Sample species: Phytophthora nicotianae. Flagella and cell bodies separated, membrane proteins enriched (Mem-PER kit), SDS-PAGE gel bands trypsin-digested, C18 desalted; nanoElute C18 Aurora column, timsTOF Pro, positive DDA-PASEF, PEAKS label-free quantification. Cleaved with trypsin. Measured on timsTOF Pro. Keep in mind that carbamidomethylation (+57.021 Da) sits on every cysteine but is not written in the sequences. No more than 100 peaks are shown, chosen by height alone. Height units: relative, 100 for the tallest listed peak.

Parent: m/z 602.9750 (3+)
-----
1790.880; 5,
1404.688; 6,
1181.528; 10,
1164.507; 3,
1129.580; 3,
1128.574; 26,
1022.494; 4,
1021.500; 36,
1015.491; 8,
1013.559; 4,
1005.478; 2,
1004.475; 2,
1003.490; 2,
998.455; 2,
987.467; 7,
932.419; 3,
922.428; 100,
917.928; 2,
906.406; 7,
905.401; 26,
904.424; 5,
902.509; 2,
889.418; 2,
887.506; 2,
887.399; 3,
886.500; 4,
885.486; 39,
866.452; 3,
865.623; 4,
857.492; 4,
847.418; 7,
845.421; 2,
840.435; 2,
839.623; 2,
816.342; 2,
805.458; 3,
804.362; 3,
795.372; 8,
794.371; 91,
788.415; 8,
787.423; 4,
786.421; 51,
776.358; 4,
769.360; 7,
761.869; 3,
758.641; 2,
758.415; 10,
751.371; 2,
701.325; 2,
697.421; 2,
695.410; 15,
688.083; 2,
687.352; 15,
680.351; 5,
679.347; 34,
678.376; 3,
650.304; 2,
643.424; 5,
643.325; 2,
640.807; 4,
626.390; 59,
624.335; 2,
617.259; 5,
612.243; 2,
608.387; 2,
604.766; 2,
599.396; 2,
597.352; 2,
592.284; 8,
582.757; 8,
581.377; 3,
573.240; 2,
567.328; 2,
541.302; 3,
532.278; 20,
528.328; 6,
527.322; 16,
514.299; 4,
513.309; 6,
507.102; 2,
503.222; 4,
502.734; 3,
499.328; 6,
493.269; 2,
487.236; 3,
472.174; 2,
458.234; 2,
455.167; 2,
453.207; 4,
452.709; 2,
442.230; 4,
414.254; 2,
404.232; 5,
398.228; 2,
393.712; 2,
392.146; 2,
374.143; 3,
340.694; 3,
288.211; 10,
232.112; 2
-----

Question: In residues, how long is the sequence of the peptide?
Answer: 15 residues long.

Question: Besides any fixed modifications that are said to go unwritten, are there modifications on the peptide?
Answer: None to report.

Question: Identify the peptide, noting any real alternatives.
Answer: LKGEVVCVQDFEDIR [almost certain, 99%]

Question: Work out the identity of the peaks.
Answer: 392.146 int. DFE, 393.712 b7^2, 452.709 y7-H2O^2, 453.207 y7-NH3^2, 487.236 int. VCVQ, 499.328 a5, 502.734 y8-NH3^2, 527.322 b5, 528.328 b5+i, 532.278 y4, 582.757 y9-NH3^2, 608.387 b6-H2O, 626.390 b6, 640.807 y10^2, 679.347 y5, 680.351 y5+i, 776.358 y6-H2O, 786.421 b7, 787.423 b7+i, 794.371 y6, 795.372 y6+i, 847.418 y14^2, 857.492 a8, 885.486 b8, 904.424 y7-H2O, 905.401 y7-NH3, 906.406 y7-NH3+i, 922.428 y7, 1003.490 y8-H2O, 1004.475 y8-NH3, 1005.478 y8-NH3+i, 1013.559 b9, 1021.500 y8, 1128.574 b10, 1129.580 b10+i, 1164.507 y9-NH3, 1181.528 y9, 1404.688 b12

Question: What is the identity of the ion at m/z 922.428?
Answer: Peak at m/z 922.428, assigned y7: the last 7 residues (QDFEDIR), charge 1+.

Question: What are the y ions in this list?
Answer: y4, y5, y6, y7, y8, y9, y10 and y14.

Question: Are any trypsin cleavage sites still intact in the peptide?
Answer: The enzyme failed to cut after K2, giving a count of 1.

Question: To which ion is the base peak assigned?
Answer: The m/z 922.428 peak is y7, meaning the last 7 residues (QDFEDIR), charge 1+.